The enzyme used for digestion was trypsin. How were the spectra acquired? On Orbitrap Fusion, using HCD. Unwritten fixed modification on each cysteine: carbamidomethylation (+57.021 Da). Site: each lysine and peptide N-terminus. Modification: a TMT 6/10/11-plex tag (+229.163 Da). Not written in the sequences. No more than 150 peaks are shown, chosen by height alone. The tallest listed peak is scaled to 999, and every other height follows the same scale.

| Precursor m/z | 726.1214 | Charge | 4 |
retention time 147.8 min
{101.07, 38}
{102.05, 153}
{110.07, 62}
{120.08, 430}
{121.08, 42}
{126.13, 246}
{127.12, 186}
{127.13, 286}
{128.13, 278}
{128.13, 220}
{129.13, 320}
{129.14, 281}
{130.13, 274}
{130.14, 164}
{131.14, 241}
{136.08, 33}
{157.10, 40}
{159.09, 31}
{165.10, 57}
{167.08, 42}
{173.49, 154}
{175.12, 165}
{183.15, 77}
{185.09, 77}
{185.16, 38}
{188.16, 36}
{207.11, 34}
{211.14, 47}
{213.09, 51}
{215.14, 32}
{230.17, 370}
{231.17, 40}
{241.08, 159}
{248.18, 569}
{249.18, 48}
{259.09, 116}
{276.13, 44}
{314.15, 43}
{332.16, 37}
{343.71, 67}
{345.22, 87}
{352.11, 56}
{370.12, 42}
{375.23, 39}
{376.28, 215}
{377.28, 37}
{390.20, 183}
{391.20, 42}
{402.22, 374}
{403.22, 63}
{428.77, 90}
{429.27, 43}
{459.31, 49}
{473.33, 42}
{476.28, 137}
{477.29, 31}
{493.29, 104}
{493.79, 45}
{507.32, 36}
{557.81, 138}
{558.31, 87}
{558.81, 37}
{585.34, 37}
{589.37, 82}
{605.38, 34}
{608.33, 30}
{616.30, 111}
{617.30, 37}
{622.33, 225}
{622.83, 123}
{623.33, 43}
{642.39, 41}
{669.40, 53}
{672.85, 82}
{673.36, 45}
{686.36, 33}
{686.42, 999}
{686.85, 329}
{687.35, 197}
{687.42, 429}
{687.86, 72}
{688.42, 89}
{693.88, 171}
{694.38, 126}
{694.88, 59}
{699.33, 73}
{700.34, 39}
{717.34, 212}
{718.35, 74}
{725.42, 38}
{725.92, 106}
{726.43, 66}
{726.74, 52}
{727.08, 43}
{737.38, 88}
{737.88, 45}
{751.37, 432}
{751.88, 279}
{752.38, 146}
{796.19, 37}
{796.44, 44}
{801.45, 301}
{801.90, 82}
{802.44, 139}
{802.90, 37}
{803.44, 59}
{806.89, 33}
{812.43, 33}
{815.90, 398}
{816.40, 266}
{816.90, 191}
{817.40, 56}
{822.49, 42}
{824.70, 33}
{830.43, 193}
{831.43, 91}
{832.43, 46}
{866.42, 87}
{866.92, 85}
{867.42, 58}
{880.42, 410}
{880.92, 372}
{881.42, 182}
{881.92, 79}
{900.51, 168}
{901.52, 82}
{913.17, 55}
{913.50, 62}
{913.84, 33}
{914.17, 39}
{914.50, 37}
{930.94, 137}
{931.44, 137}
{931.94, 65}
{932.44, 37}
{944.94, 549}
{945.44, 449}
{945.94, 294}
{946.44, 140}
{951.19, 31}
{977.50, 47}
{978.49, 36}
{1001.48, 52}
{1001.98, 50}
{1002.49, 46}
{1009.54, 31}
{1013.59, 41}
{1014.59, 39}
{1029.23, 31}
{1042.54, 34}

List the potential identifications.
{"GDPKEEEEEEEELVDPLTTVR": "99%"}

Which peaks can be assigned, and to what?
102.05 = imm E; 126.13 = tag reporter; 127.12 = tag reporter; 127.13 = tag reporter; 128.13 = tag reporter; 128.13 = tag reporter; 129.13 = tag reporter; 129.14 = tag reporter; 130.13 = tag reporter; 130.14 = tag reporter; 131.14 = tag reporter; 175.12 = y1; 183.15 = internal PL-CO; 185.09 = internal DP-CO; 211.14 = internal PL; 213.09 = internal DP; 215.14 = internal LT; 230.17 = intact tag; 231.17 = intact tag isotope; 241.08 = internal EE-H2O; 259.09 = internal EE; 343.71 = y6++; 375.23 = y3; 402.22 = b2; 403.22 = b2 isotope; 428.77 = b4++; 429.27 = b4++ isotope; 476.28 = y4; 477.29 = y4 isotope; 493.29 = b5++; 493.79 = b5++ isotope; 557.81 = b6++; 558.31 = b6++ isotope; 558.81 = b6++ 2nd isotope; 589.37 = y5; 622.33 = b7++; 622.83 = b7++ isotope; 623.33 = b7++ 2nd isotope; 669.40 = y6-NH3; 686.42 = y6; 686.85 = b8++; 687.35 = b8++ isotope; 687.42 = y6 isotope; 687.86 = b8++ 2nd isotope; 688.42 = y6 2nd isotope; 751.37 = b9++; 751.88 = b9++ isotope; 752.38 = b9++ 2nd isotope; 801.45 = y7; 802.44 = y7 isotope; 803.44 = y7 2nd isotope; 806.89 = b10-H2O++; 815.90 = b10++; 816.40 = b10++ isotope; 816.90 = b10++ 2nd isotope; 817.40 = b10++ 3rd isotope; 880.42 = b11++; 880.92 = b11++ isotope; 881.42 = b11++ 2nd isotope; 881.92 = b11++ 3rd isotope; 900.51 = y8; 901.52 = y8 isotope; 944.94 = b12++; 945.44 = b12++ isotope; 945.94 = b12++ 2nd isotope; 946.44 = b12++ 3rd isotope; 1001.48 = b13++; 1001.98 = b13++ isotope; 1002.49 = b13++ 2nd isotope; 1013.59 = y9; 1014.59 = y9 isotope

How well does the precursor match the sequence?
The deviation from the calculated m/z of 726.1209 is +0.7 ppm.